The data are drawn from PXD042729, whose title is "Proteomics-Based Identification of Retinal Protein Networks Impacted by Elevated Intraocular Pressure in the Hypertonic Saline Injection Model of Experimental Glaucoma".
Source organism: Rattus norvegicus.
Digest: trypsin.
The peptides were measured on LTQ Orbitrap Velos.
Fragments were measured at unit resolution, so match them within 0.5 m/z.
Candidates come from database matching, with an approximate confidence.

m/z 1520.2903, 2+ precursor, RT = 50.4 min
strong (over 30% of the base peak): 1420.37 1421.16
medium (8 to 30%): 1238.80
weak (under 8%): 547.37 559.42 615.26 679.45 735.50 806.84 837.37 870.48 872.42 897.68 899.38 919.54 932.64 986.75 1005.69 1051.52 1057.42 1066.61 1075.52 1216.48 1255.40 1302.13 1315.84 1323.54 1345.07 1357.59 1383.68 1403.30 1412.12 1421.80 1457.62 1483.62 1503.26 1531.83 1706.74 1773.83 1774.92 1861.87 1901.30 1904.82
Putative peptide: TVPPAVPGVTFLSGGQSEEEASINLNAINK 90%
Modified residues: none
Bond coverage: 8 of 29
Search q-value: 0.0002
Precursor neutral mass: 3038.566 Da
Residues the ladder does not order: T1-V2, P3-T10, L12-S13, G14-Q16, S17-E18, E19-A21, S22-L25, N26-K30
Fragment annotation: 547.37 = b6-H2O, 559.42 = y5, 919.54 = b10, 986.75 = y9, 1066.61 = b11, 1238.80 = a13, 1315.84 = y12, 1420.37 = y28^2, 1531.83 = y14, 1773.83 = y17, 1774.92 = y17 iso1